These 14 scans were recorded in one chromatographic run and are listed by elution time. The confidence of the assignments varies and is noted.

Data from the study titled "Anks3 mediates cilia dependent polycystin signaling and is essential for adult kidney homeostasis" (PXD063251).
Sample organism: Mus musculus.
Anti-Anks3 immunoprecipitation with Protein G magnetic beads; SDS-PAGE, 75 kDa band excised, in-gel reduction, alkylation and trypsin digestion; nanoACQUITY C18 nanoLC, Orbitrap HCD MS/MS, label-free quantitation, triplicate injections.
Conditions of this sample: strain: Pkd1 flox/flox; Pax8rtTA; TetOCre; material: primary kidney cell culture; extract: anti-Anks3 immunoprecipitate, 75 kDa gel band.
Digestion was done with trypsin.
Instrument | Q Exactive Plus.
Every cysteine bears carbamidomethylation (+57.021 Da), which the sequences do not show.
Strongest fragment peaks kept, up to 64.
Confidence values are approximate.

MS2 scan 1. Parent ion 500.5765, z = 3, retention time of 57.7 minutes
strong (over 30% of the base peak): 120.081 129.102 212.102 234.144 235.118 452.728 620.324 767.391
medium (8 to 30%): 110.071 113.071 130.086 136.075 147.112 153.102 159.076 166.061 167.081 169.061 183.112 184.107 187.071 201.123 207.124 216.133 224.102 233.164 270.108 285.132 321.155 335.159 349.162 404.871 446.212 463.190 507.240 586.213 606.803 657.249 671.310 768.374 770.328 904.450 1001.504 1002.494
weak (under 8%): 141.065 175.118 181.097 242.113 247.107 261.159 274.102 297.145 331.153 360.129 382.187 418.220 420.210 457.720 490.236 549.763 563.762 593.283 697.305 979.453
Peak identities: 147.11 y1, 234.14 y2, 420.21 y4, 507.24 y5, 620.32 y6, 767.39 y7, 904.45 y8, 452.73 y8²⁺, 1001.50 y9, 606.80 y11²⁺, 404.87 y11³⁺, 187.07 b2, 129.10 y1-H2O, 130.09 y1-NH3, 216.13 y2-H2O, 549.76 y10-NH3²⁺, 169.06 b2-H2O, 270.11 b3-H2O, 159.08 a2, 183.11 internal LS-H2O, 184.11 internal PN-CO, 201.12 internal LS, 207.12 internal PH-CO, 212.10 internal PN, 233.16 internal FL-CO, 235.12 internal PH, 261.16 internal FL, 274.10 internal SAD, 285.13 internal HF, 349.16 internal NPH, 382.19 internal PHF, 446.21 internal PNPH, 593.28 internal PNPHF, 110.07 immonium H, 120.08 immonium F
Sequence: EGTPNPHFLSADSK (secure, 99%)
Source protein: Ankyrin repeat and SAM domain-containing protein 3 (Anks3, Q9CZK6)
Protein's organism: Mus musculus

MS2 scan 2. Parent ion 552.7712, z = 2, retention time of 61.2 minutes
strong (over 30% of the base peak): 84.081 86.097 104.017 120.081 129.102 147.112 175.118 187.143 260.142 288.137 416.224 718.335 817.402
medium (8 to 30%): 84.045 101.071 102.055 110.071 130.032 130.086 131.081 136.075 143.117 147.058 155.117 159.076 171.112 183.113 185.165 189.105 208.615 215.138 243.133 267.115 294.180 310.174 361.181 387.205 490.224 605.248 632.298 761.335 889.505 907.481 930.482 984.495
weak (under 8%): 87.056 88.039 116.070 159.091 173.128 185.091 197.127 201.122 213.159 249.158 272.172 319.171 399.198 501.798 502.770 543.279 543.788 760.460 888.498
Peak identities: 175.12 y1, 272.17 y2, 387.21 y3, 243.13 b2, 718.34 b7, 102.06 a1, 215.14 a2, 84.05 immonium E-H2O, 86.10 immonium L/I, 88.04 immonium D
Sequence: ELM(+15.99)ALGSDPR (uncertain, 45%); else something else (uncertain, 55%)

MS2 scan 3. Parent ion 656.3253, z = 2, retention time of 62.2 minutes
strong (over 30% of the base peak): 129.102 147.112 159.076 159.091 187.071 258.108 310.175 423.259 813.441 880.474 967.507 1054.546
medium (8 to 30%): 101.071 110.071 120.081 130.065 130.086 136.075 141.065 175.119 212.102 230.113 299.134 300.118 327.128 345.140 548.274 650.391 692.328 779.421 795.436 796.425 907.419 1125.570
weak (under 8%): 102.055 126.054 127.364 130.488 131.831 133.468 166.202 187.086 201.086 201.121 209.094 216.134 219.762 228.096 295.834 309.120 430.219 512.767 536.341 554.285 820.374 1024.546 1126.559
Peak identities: 147.11 y1, 310.18 y2, 423.26 y3, 536.34 y4, 650.39 y5, 779.42 y6, 880.47 y7, 967.51 y8, 1054.55 y9, 1125.57 y10, 187.07 b2, 258.11 b3, 345.14 b4, 129.10 y1-H2O, 130.09 y1-NH3, 554.29 y10-H2O²⁺, 327.13 b4-H2O, 159.08 a2, 230.11 a3, 102.06 immonium E, 136.08 immonium Y
Sequence: ADASSTENILYK (secure, 99%)
Source protein: Protein Shroom2 (Shroom2, A2ALU4)
Protein's organism: Mus musculus

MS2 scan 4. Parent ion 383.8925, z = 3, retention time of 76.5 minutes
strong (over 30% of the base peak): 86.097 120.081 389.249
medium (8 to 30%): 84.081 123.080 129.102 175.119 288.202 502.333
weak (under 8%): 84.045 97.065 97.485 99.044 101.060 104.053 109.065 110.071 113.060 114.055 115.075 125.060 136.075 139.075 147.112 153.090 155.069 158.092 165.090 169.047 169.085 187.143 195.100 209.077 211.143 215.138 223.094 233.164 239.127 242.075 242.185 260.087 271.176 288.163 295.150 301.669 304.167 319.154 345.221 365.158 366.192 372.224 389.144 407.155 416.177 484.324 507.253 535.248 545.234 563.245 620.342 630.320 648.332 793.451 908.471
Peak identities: 175.12 y1, 288.20 y2, 389.25 y3, 502.33 y4, 793.45 y7, 908.47 y8, 242.19 b2, 648.33 b6, 158.09 y1-NH3, 271.18 y2-NH3, 372.22 y3-NH3, 484.32 y4-H2O, 630.32 b6-H2O, 620.34 a6, 187.14 internal IT-CO, 215.14 internal IT, 242.08 internal DGS-H2O, 260.09 internal DGS, 407.16 internal DGSF, 84.08 immonium K-NH3, 86.10 immonium L/I, 120.08 immonium F
Sequence: IKDGSFITLR (secure, 98%)

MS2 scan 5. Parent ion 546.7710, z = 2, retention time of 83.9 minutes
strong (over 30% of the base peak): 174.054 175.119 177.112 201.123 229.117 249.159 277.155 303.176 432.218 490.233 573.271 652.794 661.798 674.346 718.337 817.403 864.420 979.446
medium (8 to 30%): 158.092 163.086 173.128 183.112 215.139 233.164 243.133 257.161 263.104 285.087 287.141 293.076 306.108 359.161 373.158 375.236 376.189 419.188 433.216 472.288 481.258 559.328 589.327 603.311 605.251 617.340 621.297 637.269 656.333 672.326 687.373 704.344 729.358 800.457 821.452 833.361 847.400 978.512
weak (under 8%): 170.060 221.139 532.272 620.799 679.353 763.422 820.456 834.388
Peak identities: 175.12 y1, 419.19 y3, 490.23 b5, 603.31 b6, 674.35 b7, 158.09 y1-NH3, 656.33 b7-H2O
Sequence: GEVGFLAEDR (uncertain, 60%); else LDGSTPAFER (outside chance, 5%); else something else (outside chance, 35%)
More than one sequence is compatible with the scan.

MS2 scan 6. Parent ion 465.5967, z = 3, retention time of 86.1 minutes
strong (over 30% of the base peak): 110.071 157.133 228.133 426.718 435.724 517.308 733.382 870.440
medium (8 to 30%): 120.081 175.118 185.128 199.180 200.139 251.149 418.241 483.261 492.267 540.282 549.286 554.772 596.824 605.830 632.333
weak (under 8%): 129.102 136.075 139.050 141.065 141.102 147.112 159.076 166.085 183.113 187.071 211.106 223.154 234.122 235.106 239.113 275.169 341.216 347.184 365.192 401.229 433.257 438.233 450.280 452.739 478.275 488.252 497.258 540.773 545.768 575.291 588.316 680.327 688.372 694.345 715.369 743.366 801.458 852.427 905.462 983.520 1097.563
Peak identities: 175.12 y1, 418.24 y4, 517.31 y5, 632.33 y6, 733.38 y7, 870.44 y8, 435.72 y8²⁺, 983.52 y9, 492.27 y9²⁺, 1097.56 y10, 549.29 y10²⁺, 605.83 y11²⁺, 185.13 b2, 715.37 y7-H2O, 852.43 y8-H2O, 426.72 y8-H2O²⁺, 483.26 y9-H2O²⁺, 540.28 y10-H2O²⁺, 540.77 y10-NH3²⁺, 596.82 y11-H2O²⁺, 157.13 a2, 200.14 internal LN-CO, 223.15 internal IH-CO, 228.13 internal LN, 239.11 internal HT, 251.15 internal IH, 341.22 internal LLN, 365.19 internal NIH, 478.28 internal LNIH, 110.07 immonium H
Sequence: ALLNIHTDVGSVR (secure, 99%)
Source protein: Serine/threonine-protein kinase Nek8 (Nek8, Q91ZR4)
Protein's organism: Mus musculus

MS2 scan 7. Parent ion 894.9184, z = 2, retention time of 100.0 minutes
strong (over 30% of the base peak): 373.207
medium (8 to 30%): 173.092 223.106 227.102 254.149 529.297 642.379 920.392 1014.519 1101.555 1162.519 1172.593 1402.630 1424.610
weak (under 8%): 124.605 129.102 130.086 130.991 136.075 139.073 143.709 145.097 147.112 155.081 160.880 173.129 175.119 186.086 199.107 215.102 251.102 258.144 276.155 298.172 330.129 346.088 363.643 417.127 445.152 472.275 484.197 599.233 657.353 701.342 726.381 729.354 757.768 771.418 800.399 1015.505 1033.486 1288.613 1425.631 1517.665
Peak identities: 147.11 y1, 276.16 y2, 373.21 y3, 472.28 y4, 529.30 y5, 642.38 y6, 771.42 y7, 1014.52 y9, 1101.56 y10, 1172.59 y11, 1517.67 y14, 173.09 b2, 129.10 y1-H2O, 130.09 y1-NH3, 258.14 y2-H2O, 155.08 b2-H2O, 254.15 b3-H2O, 484.20 b5-H2O, 599.23 b6-H2O, 145.10 a2, 199.11 internal PE-CO, 215.10 internal VD, 227.10 internal PE, 330.13 internal VDD, 346.09 internal DDD, 417.13 internal DDDA, 445.15 internal VDDD
Sequence: ATVDDDASGWELGVPEK (secure, 99%)

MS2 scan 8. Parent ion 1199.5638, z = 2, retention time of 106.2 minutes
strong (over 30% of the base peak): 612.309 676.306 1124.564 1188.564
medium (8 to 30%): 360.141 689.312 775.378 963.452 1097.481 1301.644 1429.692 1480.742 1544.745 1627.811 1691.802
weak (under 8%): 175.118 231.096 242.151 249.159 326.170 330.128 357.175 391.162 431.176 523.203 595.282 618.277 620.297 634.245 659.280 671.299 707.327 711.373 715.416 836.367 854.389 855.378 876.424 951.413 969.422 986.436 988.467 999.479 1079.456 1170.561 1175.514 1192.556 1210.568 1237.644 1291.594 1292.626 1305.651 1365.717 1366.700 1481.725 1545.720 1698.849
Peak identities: 175.12 y1, 676.31 y5, 775.38 y6, 876.42 y7, 963.45 y8, 1188.56 y10, 1301.64 y11, 1429.69 y12, 1544.75 y13, 1691.80 y14, 707.33 b6, 854.39 b7, 969.42 b8, 1097.48 b9, 1210.57 b10, 612.31 y5-CH4SO, 659.28 y5-NH3, 711.37 y6-CH4SO, 1124.56 y10-CH4SO, 1170.56 y10-H2O, 1237.64 y11-CH4SO, 1365.72 y12-CH4SO, 1480.74 y13-CH4SO, 1627.81 y14-CH4SO, 1698.85 y15-CH4SO, 618.28 b5-H2O, 689.31 b6-H2O, 836.37 b7-H2O, 951.41 b8-H2O, 1079.46 b9-H2O, 1192.56 b10-H2O, 249.16 a2, 231.10 internal TE, 242.15 internal QL, 326.17 internal VPE, 330.13 internal EEA, 357.18 internal DQL, 360.14 internal TEE, 391.16 internal FDQ, 431.18 internal TEEA, 523.20 internal YTEE
Sequence: LYTEEAFDQLPQSTVPEM(+15.99)QR (secure, 99%)
Source protein: Probable ATP-dependent RNA helicase DHX35 (Dhx35, A2ACQ1)
Protein's organism: Mus musculus

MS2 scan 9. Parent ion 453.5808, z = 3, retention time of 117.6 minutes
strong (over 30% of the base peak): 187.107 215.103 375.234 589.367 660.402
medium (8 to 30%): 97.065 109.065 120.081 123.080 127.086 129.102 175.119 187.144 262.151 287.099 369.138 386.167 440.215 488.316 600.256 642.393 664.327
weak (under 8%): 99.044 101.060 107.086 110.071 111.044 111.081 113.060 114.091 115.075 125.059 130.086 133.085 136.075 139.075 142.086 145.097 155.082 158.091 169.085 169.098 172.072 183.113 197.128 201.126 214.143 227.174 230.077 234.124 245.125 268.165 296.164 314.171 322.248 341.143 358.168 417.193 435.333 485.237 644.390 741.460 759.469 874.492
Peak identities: 175.12 y1, 262.15 y2, 375.23 y3, 488.32 y4, 589.37 y5, 660.40 y6, 759.47 y7, 874.49 y8, 215.10 b2, 314.17 b3, 485.24 b5, 600.26 b6, 158.09 y1-NH3, 245.13 y2-NH3, 642.39 y6-H2O, 741.46 y7-H2O, 296.16 b3-H2O, 187.11 a2, 172.07 internal GN, 227.17 internal IL, 230.08 internal ND, 287.10 internal GND, 386.17 internal VGND
Sequence: DVVGNDVATILSR (secure, 99%)
Source protein: Actin-binding protein WASF2 (Wasf2, Q8BH43)
Protein's organism: Mus musculus

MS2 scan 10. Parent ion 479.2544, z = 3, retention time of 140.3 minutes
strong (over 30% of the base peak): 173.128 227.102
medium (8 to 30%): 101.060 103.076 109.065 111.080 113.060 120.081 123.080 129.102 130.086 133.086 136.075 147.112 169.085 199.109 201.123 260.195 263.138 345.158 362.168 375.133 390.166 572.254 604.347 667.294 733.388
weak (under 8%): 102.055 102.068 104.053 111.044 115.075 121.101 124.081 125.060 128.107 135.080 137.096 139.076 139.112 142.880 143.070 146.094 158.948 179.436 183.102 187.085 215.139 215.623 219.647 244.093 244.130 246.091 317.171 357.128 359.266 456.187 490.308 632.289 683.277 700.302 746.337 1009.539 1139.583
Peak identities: 147.11 y1, 260.20 y2, 359.27 y3, 490.31 y4, 604.35 y5, 733.39 y6, 1009.54 y8, 201.12 b2, 129.10 y1-H2O, 130.09 y1-NH3, 173.13 a2, 345.16 internal NMV, 375.13 internal ENM, 390.17 internal PEY, 632.29 internal PEYLE, 746.34 internal PEYLEN, 102.06 immonium E, 104.05 immonium M, 136.08 immonium Y
Sequence: SLPEYLENMVIK (secure, 99%)
Source protein: THO complex subunit 1 (Thoc1, Q8R3N6)
Protein's organism: Mus musculus

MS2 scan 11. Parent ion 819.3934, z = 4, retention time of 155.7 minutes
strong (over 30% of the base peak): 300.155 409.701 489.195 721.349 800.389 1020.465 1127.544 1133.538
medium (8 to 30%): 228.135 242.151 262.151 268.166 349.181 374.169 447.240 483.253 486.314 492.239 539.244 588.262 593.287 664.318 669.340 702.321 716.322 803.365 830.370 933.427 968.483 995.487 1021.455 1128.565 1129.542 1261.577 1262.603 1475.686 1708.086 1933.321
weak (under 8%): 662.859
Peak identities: 262.15 y2, 492.24 y4, 593.29 y5, 664.32 y6, 721.35 y7, 409.70 y8²⁺, 933.43 y9, 1020.47 y10, 1133.54 y11, 1475.69 y14, 300.16 b3, 968.48 b9, 374.17 y3-NH3, 800.39 y8-H2O, 228.14 internal LN, 242.15 internal QI, 268.17 internal PVA, 483.25 internal PVASQ, 489.20 internal PFED, 588.26 internal PFEDV, 716.32 internal PFEDVQ
Sequence: DALPVASQWGSSLNPFEDVQISDPGATTESR (probable, 90%)
Source protein: Rab11 family-interacting protein 1 (Rab11fip1, Q9D620)
Protein's organism: Mus musculus

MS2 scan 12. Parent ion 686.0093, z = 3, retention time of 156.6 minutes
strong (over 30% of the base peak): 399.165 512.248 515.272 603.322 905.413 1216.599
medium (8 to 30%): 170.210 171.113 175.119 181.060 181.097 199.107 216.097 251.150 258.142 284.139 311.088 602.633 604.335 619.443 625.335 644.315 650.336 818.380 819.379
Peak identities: 175.12 y1, 515.27 y4, 258.14 y4²⁺, 644.32 y5, 818.38 y7, 905.41 y8, 1216.60 y11, 216.10 b2, 171.11 internal PT-CO, 181.10 internal PT-H2O, 199.11 internal PT, 284.14 internal PW, 399.17 internal PWD, 512.25 internal PWDL, 625.34 internal PWDLL, 819.38 y7 isotope
Sequence: SQPWDLLPTLSSSEPWGR (probable, 90%)
Source protein: Epsin-3 (Epn3, Q91W69)
Protein's organism: Mus musculus

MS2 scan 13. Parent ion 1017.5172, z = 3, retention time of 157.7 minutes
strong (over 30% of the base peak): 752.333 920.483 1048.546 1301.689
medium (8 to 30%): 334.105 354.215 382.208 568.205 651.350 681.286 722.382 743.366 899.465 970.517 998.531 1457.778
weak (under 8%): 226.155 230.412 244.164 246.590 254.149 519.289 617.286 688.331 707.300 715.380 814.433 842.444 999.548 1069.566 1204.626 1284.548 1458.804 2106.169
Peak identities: 244.16 y2, 722.38 y6, 920.48 y8, 1048.55 y10, 1204.63 y12, 1301.69 y13, 651.35 y13²⁺, 1457.78 y15, 334.11 b3, 568.21 b5, 681.29 b6, 752.33 b7, 1284.55 b13, 226.16 y2-H2O, 617.29 b6-CH4SO, 688.33 b7-CH4SO, 254.15 internal GVP, 382.21 internal PGVGA
Sequence: M(+15.99)DAYALAPYSGAGPLVGVPGVGAPTPFSFPK (probable, 90%)
Source protein: Protein FAM83H (Fam83h, Q148V8)
Protein's organism: Mus musculus

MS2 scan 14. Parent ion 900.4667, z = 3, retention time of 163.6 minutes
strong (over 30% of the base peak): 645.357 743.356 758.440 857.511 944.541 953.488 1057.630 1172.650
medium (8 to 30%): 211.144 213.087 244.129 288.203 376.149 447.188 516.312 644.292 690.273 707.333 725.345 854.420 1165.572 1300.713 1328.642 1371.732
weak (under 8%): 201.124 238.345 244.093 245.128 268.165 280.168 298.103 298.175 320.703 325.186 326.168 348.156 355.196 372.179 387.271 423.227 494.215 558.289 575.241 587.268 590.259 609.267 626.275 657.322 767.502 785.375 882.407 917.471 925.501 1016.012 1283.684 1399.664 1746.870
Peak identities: 288.20 y2, 387.27 y3, 516.31 y4, 645.36 y5, 758.44 y6, 857.51 y7, 944.54 y8, 1057.63 y9, 1172.65 y10, 1300.71 y11, 1371.73 y12, 1746.87 y15, 268.17 b3, 355.20 b4, 644.29 b7, 743.36 b8, 953.49 b10, 1165.57 b12, 1328.64 b13, 1399.66 b14, 1283.68 y11-NH3, 626.28 b7-H2O, 725.35 b8-H2O, 925.50 a10, 201.12 internal LS, 211.14 internal PL, 213.09 internal PD, 244.09 internal QD, 280.17 internal PLS-H2O, 298.18 internal PLS, 326.17 internal LPD, 372.18 internal IEE, 376.15 internal PDY, 447.19 internal PDYA, 575.24 internal PDYAQ, 587.27 internal PLSSSD, 657.32 internal PLPDYA, 690.27 internal PDYAQD
Sequence: GPLSSSDVPLPDYAQDLSVIEEVIR (secure, 99%)
Source protein: Dymeclin (Dym, Q8CHY3)
Protein's organism: Mus musculus